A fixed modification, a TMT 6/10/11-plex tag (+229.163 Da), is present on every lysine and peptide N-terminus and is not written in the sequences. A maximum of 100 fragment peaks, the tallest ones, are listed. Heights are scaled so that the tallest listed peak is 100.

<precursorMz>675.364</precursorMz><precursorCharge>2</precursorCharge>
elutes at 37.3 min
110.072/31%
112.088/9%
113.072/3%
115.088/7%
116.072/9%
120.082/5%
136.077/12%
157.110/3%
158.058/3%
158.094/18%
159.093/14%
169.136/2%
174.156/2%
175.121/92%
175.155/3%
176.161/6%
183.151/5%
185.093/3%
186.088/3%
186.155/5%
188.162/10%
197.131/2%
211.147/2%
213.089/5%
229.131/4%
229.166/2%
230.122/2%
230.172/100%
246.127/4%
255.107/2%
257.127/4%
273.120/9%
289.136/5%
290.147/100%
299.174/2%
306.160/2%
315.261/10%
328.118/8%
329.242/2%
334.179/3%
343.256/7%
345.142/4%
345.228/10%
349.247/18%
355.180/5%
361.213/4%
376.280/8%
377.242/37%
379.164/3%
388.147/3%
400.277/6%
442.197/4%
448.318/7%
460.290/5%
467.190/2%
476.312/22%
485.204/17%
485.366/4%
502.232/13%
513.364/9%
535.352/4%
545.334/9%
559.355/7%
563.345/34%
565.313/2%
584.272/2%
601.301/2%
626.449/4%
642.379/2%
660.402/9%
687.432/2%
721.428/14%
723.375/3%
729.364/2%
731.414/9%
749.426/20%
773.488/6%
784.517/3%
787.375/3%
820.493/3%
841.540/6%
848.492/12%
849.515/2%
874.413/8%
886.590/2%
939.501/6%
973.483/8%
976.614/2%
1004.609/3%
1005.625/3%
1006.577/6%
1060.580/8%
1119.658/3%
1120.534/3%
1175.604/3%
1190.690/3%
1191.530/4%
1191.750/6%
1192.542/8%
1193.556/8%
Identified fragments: 112.088 immonium R-NH3; 120.082 immonium F; 157.110 y1-H2O; 158.094 y1-NH3; 159.093 immonium W; 169.136 VP-CO internal; 175.121 y1; 185.093 PD-CO internal; 197.131 VP internal; 213.089 PD internal; 230.172 cleaved tag; 273.120 y2-NH3; 290.147 y2; 328.118 PDD internal; 349.247 a1; 377.242 b1; 388.147 y3-NH3; 448.318 a2; 476.312 b2; 485.204 y4-NH3; 502.232 y4; 535.352 a3; 545.334 b3-H2O; 563.345 b3; 584.272 y5-NH3; 601.301 y5; 721.428 a4; 731.414 b4-H2O; 749.426 b4; 787.375 y6; 848.492 b5; 874.413 y7; 973.483 y8; 1060.580 b7; 1175.604 b8
Best candidate: FVSWVPDDR [confident, 99%]
PTMs: only the fixed ones
Molecular formula: C60[13C]4H93N14[15N]O17
Bond coverage: 7 of 8
Neutral mass: 1348.713 Da
Probably co-isolated: MVVTLIHPIAM(ox)DDGLR (3+, m/z 676.05): 345.228 y3; 559.355 b3; 660.402 b4; 773.488 b5

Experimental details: Proteins were cut into peptides with trypsin. The experiment used HCD for fragmentation.